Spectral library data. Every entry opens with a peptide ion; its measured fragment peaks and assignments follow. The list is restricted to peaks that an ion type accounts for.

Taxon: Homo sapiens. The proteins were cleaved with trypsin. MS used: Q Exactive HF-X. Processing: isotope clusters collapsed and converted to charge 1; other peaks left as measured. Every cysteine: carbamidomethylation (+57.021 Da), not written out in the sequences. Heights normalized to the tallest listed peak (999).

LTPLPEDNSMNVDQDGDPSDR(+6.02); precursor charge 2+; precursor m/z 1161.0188
- ion 211.144: 80 int PL
- ion 214.119: 48 int NV
- ion 215.139: 29 b2
- ion 217.081: 26 int ED-CO
- ion 227.101: 32 int PE
- ion 245.077: 29 int ED
- ion 294.181: 99 b3-H2O
- ion 312.190: 35 b3
- ion 342.131: 40 int PED
- ion 397.281: 31 a4
- ion 425.276: 33 b4
- ion 456.170: 29 int PEDN
- ion 480.251: 530 y4
- ion 552.266: 23 int PLPED
- ion 652.297: 123 y6
- ion 767.326: 51 y7
- ion 878.369: 20 y8-NH3
- ion 895.385: 120 y8
- ion 939.881: 38 y17-H2O++
- ion 940.370: 74 y17-NH3++
- ion 1005.422: 19 y18++
- ion 1010.410: 174 y9
- ion 1104.467: 22 y20++
- ion 1109.472: 61 y10
- ion 1223.524: 102 y11
- ion 1354.561: 81 y12
- ion 1441.587: 81 y13
- ion 1555.638: 92 y14
- ion 1670.649: 50 y15
- ion 1799.724: 28 y16
- ion 1896.764: 999 y17
- ion 2106.903: 261 y19
Certainty: 99%

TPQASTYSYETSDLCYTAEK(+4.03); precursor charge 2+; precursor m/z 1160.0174
- ion 200.103: 83 int QA
- ion 226.119: 250 int PQ
- ion 262.171: 69 y2-H2O
- ion 280.181: 80 y2
- ion 297.157: 228 int PQA
- ion 309.156: 70 b3-H2O
- ion 327.167: 143 b3
- ion 351.218: 133 y3
- ion 370.209: 52 a4
- ion 380.194: 57 b4-H2O
- ion 384.188: 66 int PQAS
- ion 398.204: 375 b4
- ion 452.266: 238 y4
- ion 467.224: 158 b5-H2O
- ion 485.238: 169 b5
- ion 568.275: 217 b6-H2O
- ion 586.287: 72 b6
- ion 615.332: 231 y5
- ion 721.354: 54 a7
- ion 731.332: 165 b7-H2O
- ion 749.348: 54 b7
- ion 775.358: 318 y6
- ion 818.371: 95 b8-H2O
- ion 836.377: 80 b8
- ion 888.448: 324 y7
- ion 1003.478: 113 y8
- ion 1090.501: 294 y9
- ion 1110.482: 95 b10-H2O
- ion 1128.490: 126 b10
- ion 1151.009: 110 prec-H2O++
- ion 1151.485: 105 prec-NH3++
- ion 1191.552: 467 y10
- ion 1302.575: 84 y11-H2O
- ion 1320.590: 587 y11
- ion 1431.582: 64 b13
- ion 1483.657: 558 y12
- ion 1552.655: 63 y13-H2O
- ion 1570.689: 999 y13
- ion 1715.745: 43 y14-H2O
- ion 1733.755: 358 y14
- ion 1834.810: 224 y15
- ion 1903.833: 86 y16-H2O
- ion 1921.847: 306 y16
- ion 1992.881: 442 y17
- ion 2120.924: 125 y18
- ion 2218.007: 183 y19
Certainty: 99%

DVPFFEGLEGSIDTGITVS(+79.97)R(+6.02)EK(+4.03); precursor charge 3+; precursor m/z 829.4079
- ion 215.102: 59 b2
- ion 217.082: 24 int DT
- ion 217.134: 361 int PF-CO
- ion 229.117: 19 int ID
- ion 245.129: 291 int PF
- ion 249.123: 18 int FE-CO
- ion 267.149: 24 int FF-CO
- ion 277.118: 30 int FE
- ion 295.143: 16 int FF
- ion 300.155: 14 int EGL
- ion 312.156: 38 b3
- ion 334.139: 31 int FEG
- ion 356.222: 52 y6-H3PO4++
- ion 392.197: 141 int PFF
- ion 424.185: 14 int FFE
- ion 442.300: 19 y3
- ion 511.324: 42 y4-H3PO4
- ion 521.240: 124 int PFFE
- ion 540.787: 14 y9++
- ion 578.265: 23 int PFFEG
- ion 605.859: 25 y11-H3PO4++
- ion 609.301: 23 y4
- ion 610.391: 45 y5-H3PO4
- ion 691.345: 72 y5-NH3
- ion 711.441: 266 y6-H3PO4
- ion 791.394: 37 y14++
- ion 809.420: 43 y6
- ion 824.522: 39 y7-H3PO4
- ion 881.542: 146 y8-H3PO4
- ion 891.978: 234 y17-H3PO4++
- ion 940.962: 29 y17++
- ion 979.524: 27 y8
- ion 982.596: 219 y9-H3PO4
- ion 1080.572: 33 y9
- ion 1097.619: 242 y10-H3PO4
- ion 1210.695: 60 y11-H3PO4
- ion 1297.735: 26 y12-H3PO4
- ion 1354.758: 296 y13-H3PO4
- ion 1452.727: 54 y13
- ion 1483.798: 222 y14-H3PO4
- ion 1596.888: 50 y15-H3PO4
- ion 1653.904: 492 y16-H3PO4
- ion 1751.885: 68 y16
- ion 1930.018: 805 y18-H3PO4
- ion 2027.996: 87 y18
- ion 2077.085: 302 y19-H3PO4
- ion 2174.135: 999 y20-H3PO4
Certainty: 99%

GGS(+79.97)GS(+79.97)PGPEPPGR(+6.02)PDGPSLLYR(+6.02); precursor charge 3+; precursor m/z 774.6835
- ion 201.124: 23 int SL
- ion 227.103: 25 int PE
- ion 227.176: 21 int LL
- ion 381.177: 33 int PGPE
- ion 408.091: 35 b5-H3PO4
- ion 562.170: 22 b7-H3PO4
- ion 621.855: 18 y11++
- ion 626.335: 39 int PPGR(+6.02)PD
- ion 661.369: 40 y12-H2O++
- ion 670.387: 60 y12++
- ion 709.901: 24 y13-H2O++
- ion 783.424: 21 y14++
- ion 788.263: 39 b9-H3PO4
- ion 811.481: 122 y7
- ion 899.989: 18 y17-H2O++
- ion 943.504: 26 y18-H3PO4++
- ion 1023.558: 42 y9
- ion 1419.778: 53 y13-NH3
- ion 1436.806: 999 y13
- ion 1662.901: 300 y15
- ion 1719.932: 197 y16
- ion 1816.978: 753 y17
- ion 1886.007: 26 y18-H3PO4
- ion 1943.032: 36 y19-H3PO4
Certainty: 99%

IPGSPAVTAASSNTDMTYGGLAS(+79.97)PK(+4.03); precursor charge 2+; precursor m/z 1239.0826
- ion 224.104: 92 int PGS-H2O
- ion 230.180: 112 y2-H2O
- ion 242.113: 250 int PGS
- ion 248.192: 516 y2
- ion 268.166: 365 b3
- ion 327.204: 143 a4
- ion 355.197: 367 b4
- ion 388.250: 259 y4-H3PO4
- ion 410.204: 172 int PGSPA
- ion 415.190: 158 y3
- ion 509.272: 583 int PGSPAV
- ion 511.285: 158 int PAVTAA
- ion 523.291: 176 b6
- ion 594.361: 208 a7
- ion 615.382: 260 y7-H3PO4
- ion 622.357: 390 b7
- ion 656.334: 155 y6
- ion 705.381: 87 b8-H2O
- ion 713.354: 392 y7
- ion 794.444: 162 b9
- ion 865.469: 257 b10
- ion 876.423: 289 y8
- ion 977.477: 159 y9
- ion 1010.525: 100 y10-H3PO4
- ion 1108.514: 238 y10
- ion 1223.540: 105 y11
- ion 1230.588: 187 prec-NH3++
- ion 1514.706: 803 y15-H3PO4
- ion 1525.646: 109 y14
- ion 1585.734: 221 y16-H3PO4
- ion 1612.676: 164 y15
- ion 1656.769: 173 y17-H3PO4
- ion 1683.751: 142 y16
- ion 1757.826: 999 y18-H3PO4
- ion 1855.814: 665 y18
- ion 2266.103: 586 y24-H3PO4
- ion 2364.084: 485 y24
Certainty: 99%